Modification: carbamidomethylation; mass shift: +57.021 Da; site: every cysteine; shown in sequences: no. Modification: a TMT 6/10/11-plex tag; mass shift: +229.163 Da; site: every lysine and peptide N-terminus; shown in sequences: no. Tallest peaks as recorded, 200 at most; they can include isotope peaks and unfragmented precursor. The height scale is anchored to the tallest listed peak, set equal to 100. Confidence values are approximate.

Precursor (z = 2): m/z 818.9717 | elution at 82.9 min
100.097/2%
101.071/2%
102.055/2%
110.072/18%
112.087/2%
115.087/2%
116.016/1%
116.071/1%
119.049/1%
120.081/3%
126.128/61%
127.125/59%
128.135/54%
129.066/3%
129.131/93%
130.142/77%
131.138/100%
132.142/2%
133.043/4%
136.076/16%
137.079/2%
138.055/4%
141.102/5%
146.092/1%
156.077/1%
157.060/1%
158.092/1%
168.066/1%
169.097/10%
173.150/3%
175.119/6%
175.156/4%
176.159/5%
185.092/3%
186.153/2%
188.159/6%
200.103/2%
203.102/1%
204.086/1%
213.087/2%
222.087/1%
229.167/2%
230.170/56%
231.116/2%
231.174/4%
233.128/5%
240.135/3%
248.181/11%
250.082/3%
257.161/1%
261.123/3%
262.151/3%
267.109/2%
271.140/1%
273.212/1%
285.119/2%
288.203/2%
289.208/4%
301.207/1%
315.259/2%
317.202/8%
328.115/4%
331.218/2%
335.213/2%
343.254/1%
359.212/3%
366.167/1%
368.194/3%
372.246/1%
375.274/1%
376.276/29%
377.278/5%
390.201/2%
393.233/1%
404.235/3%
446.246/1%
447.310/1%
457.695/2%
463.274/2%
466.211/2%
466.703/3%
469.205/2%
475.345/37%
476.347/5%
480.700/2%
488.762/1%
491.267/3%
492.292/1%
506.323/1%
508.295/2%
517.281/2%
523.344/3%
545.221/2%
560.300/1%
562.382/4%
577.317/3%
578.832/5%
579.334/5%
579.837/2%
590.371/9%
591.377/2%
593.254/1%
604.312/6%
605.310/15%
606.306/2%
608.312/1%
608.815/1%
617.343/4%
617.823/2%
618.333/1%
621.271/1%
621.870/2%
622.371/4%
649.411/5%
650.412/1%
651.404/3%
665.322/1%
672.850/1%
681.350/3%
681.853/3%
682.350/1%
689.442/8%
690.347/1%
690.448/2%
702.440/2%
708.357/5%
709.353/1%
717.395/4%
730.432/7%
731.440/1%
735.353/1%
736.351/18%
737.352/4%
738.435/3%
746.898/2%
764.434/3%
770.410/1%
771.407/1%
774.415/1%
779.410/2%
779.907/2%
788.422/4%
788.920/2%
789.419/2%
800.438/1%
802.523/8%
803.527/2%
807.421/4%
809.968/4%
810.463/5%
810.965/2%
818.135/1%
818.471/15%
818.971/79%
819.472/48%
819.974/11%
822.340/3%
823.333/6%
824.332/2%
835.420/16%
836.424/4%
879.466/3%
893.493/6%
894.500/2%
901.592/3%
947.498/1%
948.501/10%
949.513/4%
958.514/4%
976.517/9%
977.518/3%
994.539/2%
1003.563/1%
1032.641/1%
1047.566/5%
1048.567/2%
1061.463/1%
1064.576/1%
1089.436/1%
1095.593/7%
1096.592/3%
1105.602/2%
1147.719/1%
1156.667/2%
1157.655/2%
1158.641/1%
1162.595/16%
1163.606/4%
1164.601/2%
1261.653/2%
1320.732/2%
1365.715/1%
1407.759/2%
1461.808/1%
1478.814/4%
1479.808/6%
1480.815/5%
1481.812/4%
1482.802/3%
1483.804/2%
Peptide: SSSNMVIVDVK
Chance of being right: 99%
Mods: only the fixed ones; Formula: C65[13C]8H127N15[15N]2O22S; Share of listed intensity explained: 68%; Bond coverage: 10 of 10; Neutral mass: 1635.929 Da
Fragment assignments: y1 at 376.276, y2 at 475.345, y3 at 590.371, y4 at 689.442, y5 at 802.523, y6 at 901.592, y7 at 1032.641, y10 at 1320.732, b1 at 317.202, b2 at 404.235, b3 at 491.267, b4 at 605.310, b5 at 736.351, b6 at 835.420, b7 at 948.501, b8 at 1047.566, b9 at 1162.595, b10 at 1261.653, a1 at 289.208, a3 at 463.274, a4 at 577.317, a5 at 708.357, a6 at 807.421, p-H2O^2+ at 809.968, p-NH3^2+ at 810.463, p^2+ at 818.971, intact tag at 230.170, tag reporter at 126.128, tag reporter at 127.125, tag reporter at 128.135, tag reporter at 129.131, tag reporter at 130.142, tag reporter at 131.138, tag reporter M+1 at 132.142, intact tag M+1 at 231.174, y1 M+1 at 377.278, y2 M+1 at 476.347, y3 M+1 at 591.377, y4 M+1 at 690.448, b5 M+1 at 737.352, y5 M+1 at 803.527, p-NH3^2+ M+1 at 810.965, p^2+ M+1 at 819.472, p^2+ M+2 at 819.974, b6 M+1 at 836.424, b8 M+1 at 1048.567, b9 M+1 at 1163.606, b9 M+2 at 1164.601

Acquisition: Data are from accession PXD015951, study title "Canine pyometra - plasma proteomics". Taxon: Canis lupus familiaris. Sample details: material: blood plasma. enzyme=trypsin. Measured on Q Exactive Plus.